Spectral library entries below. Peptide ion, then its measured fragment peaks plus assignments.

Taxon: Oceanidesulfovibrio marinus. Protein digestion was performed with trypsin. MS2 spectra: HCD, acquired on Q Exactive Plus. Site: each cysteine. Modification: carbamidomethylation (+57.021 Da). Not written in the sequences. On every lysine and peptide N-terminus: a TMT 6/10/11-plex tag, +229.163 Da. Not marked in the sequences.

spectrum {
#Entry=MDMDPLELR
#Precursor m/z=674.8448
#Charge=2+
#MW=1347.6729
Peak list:
peak_mz 102.0551 ab 11 ann imm(E); peak_mz 112.0870 ab 14 ann imm(R-NH3); peak_mz 116.0705 ab 11; peak_mz 156.1126 ab 14; peak_mz 158.0922 ab 50 ann y1-NH3; peak_mz 175.1187 ab 256 ann y1; peak_mz 183.1487 ab 18 ann internal-PL-CO; peak_mz 188.1594 ab 10; peak_mz 211.1438 ab 14 ann internal-PL; peak_mz 230.1698 ab 128 ann intact tag;
peak_mz 243.1331 ab 12 ann internal-LE; peak_mz 271.1757 ab 58 ann y2-NH3; peak_mz 288.2023 ab 443 ann y2; peak_mz 333.2153 ab 40 ann a1; peak_mz 340.1860 ab 45 ann internal-PLE; peak_mz 361.2097 ab 70 ann b1; peak_mz 382.2077 ab 22; peak_mz 400.2180 ab 13 ann y3-NH3; peak_mz 410.1816 ab 48; peak_mz 417.2448 ab 11 ann y3;
peak_mz 453.2701 ab 12 ann internal-PLEL; peak_mz 476.2369 ab 193 ann b2; peak_mz 607.2772 ab 43 ann b3; peak_mz 609.3732 ab 11 ann y5-H2O; peak_mz 610.3541 ab 44 ann y5-NH3; peak_mz 624.3051 ab 13; peak_mz 627.3817 ab 999 ann y5; peak_mz 650.3203 ab 45; peak_mz 665.8378 ab 16 ann prec-H2O++; peak_mz 678.3251 ab 21;
peak_mz 718.3834 ab 17; peak_mz 721.3020 ab 32; peak_mz 722.3043 ab 863 ann b4; peak_mz 761.3631 ab 21; peak_mz 779.3762 ab 25; peak_mz 819.3586 ab 23 ann b5; peak_mz 873.4462 ab 45 ann y7; peak_mz 892.4583 ab 10; peak_mz 904.4473 ab 15 ann a6; peak_mz 918.4984 ab 22;
peak_mz 932.4420 ab 47 ann b6; peak_mz 988.4813 ab 30 ann y8; peak_mz 1033.4830 ab 19 ann a7; peak_mz 1061.4841 ab 122 ann b7; peak_mz 1119.5179 ab 17; peak_mz 1174.5586 ab 16 ann b8; peak_mz 1190.5549 ab 39; peak_mz 1191.5527 ab 80; peak_mz 1194.5642 ab 25
}
Chance of being right: 99%